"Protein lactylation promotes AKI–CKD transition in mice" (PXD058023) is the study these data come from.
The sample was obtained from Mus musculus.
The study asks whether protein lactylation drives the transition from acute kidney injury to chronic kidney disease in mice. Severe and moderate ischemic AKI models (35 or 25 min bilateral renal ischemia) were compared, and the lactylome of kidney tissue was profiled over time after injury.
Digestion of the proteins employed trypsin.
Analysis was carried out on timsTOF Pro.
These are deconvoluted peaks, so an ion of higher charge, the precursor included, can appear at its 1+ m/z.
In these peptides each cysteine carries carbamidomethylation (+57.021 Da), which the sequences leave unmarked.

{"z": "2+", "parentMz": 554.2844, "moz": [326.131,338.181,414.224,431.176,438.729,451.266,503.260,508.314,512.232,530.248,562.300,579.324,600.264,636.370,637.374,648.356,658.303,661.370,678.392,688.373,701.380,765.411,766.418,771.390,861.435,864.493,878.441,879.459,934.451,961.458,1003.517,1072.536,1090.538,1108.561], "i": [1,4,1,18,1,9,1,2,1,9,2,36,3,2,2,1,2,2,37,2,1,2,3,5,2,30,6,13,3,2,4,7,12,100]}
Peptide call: DLNEQFK[hydroxyisobutyryl]K
Confidence: 35%
Interpreted peaks:
| m/z | ion |
|---|---|
| 508.31 | y3+ |
| 636.37 | y4+ |
| 765.41 | y5+ |
| 879.46 | y6+ |
| 600.26 | b5+ |
| 961.46 | b7+ |
| 861.44 | y6-H2O+ |
| 326.13 | b3-NH3+ |